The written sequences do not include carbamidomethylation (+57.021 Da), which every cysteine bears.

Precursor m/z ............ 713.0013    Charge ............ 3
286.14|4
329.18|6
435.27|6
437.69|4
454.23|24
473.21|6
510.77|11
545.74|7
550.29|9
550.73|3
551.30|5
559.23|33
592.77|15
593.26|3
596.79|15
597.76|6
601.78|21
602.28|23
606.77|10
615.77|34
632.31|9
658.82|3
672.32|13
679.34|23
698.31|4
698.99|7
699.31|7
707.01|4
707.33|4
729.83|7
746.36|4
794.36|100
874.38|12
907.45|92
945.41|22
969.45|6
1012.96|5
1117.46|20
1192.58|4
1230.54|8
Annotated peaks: 435.27 -> y3 +FLR, 550.29 -> y4 +D, 679.34 -> y5 +E, 794.36 -> y6 +D, 907.45 -> y7 +I, 454.23 -> y7++, 510.77 -> y8++ +I, 1192.58 -> y10 +N(+0.98)G, 596.79 -> y10++, 632.31 -> y11++ +A, 874.38 -> b8, 437.69 -> b8++, 945.41 -> b9 +A, 473.21 -> b9++, 1117.46 -> b11 +N(+0.98)G, 559.23 -> b11++, 1230.54 -> b12 +I, 615.77 -> b12++, 672.32 -> b13++ +I, 729.83 -> b14++ +D, 550.73 -> b11-NH3++, 606.77 -> b12-H2O++, 707.33 -> parent-NH3+++, 286.14 -> internal N(+0.98)GI
Rank 1: LSEKGDDEAN(+0.98)GIIDEDFLR - high, 85%
PTMs: deamidation on N10; Mass error: -1.8 ppm; Share of listed intensity explained: 79%; Bonds covered: 8 of 18; From protein: Lysine--tRNA ligase (lysS, A0AAC9CXF9); Position in protein: 438-456; Measured neutral mass: 2135.982 Da; Residues whose order the peaks leave open: L1-E8, N10-G11, F17-R19

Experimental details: Taxonomy: Flavobacterium sp. F52. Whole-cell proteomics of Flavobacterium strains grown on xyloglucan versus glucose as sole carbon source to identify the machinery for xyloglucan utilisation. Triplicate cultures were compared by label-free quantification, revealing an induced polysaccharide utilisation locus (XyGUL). Recorded for this sample: material: whole cells; medium: minimal A medium with glucose. Peptides were produced with trypsin as the protease. Data acquired on Orbitrap Fusion.